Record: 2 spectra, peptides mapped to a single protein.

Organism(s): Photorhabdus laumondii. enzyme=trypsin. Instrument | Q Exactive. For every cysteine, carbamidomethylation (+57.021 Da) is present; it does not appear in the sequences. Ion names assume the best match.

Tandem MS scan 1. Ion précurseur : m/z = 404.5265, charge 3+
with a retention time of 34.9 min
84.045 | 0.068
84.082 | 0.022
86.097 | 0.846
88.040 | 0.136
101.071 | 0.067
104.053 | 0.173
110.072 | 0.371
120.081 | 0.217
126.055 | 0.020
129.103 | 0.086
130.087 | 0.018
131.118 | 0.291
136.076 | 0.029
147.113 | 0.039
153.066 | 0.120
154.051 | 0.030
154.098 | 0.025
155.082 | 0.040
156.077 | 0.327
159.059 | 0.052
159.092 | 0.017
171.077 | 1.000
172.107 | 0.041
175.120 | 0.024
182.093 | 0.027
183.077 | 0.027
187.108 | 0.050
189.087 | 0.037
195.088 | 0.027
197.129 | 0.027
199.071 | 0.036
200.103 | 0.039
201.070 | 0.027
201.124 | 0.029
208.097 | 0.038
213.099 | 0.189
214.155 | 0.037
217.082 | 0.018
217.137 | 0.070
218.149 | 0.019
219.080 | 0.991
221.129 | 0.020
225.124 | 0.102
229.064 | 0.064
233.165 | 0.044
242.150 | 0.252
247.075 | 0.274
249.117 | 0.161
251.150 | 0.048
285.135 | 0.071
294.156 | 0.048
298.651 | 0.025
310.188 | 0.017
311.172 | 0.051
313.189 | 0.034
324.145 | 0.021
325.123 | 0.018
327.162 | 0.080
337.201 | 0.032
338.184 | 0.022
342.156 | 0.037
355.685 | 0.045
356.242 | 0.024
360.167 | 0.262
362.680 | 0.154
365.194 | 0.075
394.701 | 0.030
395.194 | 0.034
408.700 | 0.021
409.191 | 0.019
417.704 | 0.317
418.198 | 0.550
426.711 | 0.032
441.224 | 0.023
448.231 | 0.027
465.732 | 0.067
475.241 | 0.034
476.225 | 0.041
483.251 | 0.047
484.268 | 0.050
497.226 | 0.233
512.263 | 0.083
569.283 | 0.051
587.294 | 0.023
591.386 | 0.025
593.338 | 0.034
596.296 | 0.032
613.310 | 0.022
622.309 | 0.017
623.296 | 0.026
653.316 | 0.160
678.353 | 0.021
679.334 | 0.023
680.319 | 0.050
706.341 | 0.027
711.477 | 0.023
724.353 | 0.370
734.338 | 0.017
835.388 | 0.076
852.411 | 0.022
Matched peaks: {"156.077": "y1", "213.099": "y2", "497.226": "y4", "249.117": "y4²⁺", "596.296": "y5", "298.651": "y5²⁺", "653.316": "y6", "327.162": "y6²⁺", "724.353": "y7", "362.680": "y7²⁺", "483.251": "y9²⁺", "247.075": "b2", "852.411": "b8", "195.088": "y2-H2O", "342.156": "y3-H2O", "229.064": "b2-H2O", "417.704": "b8-H2O²⁺", "418.198": "b8-NH3²⁺", "88.040": "a1", "219.080": "a2", "172.107": "internal-QA-CO", "200.103": "internal-QA", "214.155": "internal-LQ-CO", "242.150": "internal-LQ", "285.135": "internal-HF", "294.156": "internal-GVH", "313.189": "internal-LQA", "365.194": "internal-AGVH", "441.224": "internal-GVHF", "84.045": "immonium Q-NH3", "86.097": "immonium L/I", "101.071": "immonium Q", "104.053": "immonium M", "110.072": "immonium H", "120.081": "immonium F"}
Best match: DMLQAGVHFGH
How sure: near certain

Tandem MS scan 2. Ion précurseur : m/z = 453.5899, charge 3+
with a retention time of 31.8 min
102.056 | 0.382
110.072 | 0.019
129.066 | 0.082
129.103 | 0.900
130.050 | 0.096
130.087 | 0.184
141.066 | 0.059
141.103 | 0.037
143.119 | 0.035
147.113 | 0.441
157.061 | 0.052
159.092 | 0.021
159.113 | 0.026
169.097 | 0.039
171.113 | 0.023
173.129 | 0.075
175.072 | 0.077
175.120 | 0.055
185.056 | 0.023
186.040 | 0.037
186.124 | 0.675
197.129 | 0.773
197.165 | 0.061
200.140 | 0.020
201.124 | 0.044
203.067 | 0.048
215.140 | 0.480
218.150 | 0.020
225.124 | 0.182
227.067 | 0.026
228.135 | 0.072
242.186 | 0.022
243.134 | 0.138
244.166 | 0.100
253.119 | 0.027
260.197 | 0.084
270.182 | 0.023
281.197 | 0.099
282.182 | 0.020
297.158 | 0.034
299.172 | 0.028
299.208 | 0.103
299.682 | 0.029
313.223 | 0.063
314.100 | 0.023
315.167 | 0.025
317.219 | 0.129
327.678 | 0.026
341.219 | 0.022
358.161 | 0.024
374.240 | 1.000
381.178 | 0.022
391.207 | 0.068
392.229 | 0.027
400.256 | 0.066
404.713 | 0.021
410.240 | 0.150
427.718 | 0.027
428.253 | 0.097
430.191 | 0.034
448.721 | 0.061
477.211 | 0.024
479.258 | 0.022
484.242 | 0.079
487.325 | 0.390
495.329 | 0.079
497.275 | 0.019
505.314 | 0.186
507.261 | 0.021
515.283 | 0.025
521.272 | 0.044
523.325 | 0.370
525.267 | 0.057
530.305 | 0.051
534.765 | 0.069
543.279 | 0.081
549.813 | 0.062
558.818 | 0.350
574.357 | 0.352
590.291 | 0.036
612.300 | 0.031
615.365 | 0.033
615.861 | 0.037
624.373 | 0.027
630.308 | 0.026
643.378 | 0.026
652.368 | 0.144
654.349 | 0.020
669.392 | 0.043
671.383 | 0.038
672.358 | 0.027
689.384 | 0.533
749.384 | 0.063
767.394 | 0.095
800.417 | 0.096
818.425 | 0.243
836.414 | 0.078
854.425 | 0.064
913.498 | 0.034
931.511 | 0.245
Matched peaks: {"147.113": "y1", "260.197": "y2", "317.219": "y3", "159.113": "y3²⁺", "374.240": "y4", "487.325": "y5", "244.166": "y5²⁺", "574.357": "y6", "689.384": "y7", "818.425": "y8", "931.511": "y9", "530.305": "y10²⁺", "558.818": "y11²⁺", "615.365": "y12²⁺", "243.134": "b2", "428.253": "b4", "129.103": "y1-H2O", "130.087": "y1-NH3", "242.186": "y2-H2O", "299.208": "y3-H2O", "672.358": "y7-NH3", "800.417": "y8-H2O", "913.498": "y9-H2O", "549.813": "y11-H2O²⁺", "225.124": "b2-H2O", "410.240": "b4-H2O", "523.325": "b5-H2O", "652.368": "b6-H2O", "767.394": "b7-H2O", "854.425": "b8-H2O", "427.718": "b8-H2O²⁺", "102.056": "a1", "215.140": "a2", "400.256": "a4", "143.119": "internal-LG-CO", "171.113": "internal-LG", "173.129": "internal-SL-CO", "175.072": "internal-N(deam)S-CO", "185.056": "internal-N(deam)S-H2O", "186.124": "internal-GK", "201.124": "internal-SL", "203.067": "internal-N(deam)S", "228.135": "internal-LGG", "315.167": "internal-SLGG", "341.219": "internal-LGGI", "358.161": "internal-LEN(deam)", "615.861": "y12²⁺ 13C"}
Best match: ELGKLEN(deam)SLGGIK
How sure: near certain

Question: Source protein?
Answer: Small ribosomal subunit protein uS2 (rpsB, Q7N8P7).

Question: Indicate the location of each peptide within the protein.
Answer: DMLQAGVHFGH (8-18), ELGKLENSLGGIK (140-152).

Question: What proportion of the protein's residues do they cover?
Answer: Covered residues: 24/241 (10%).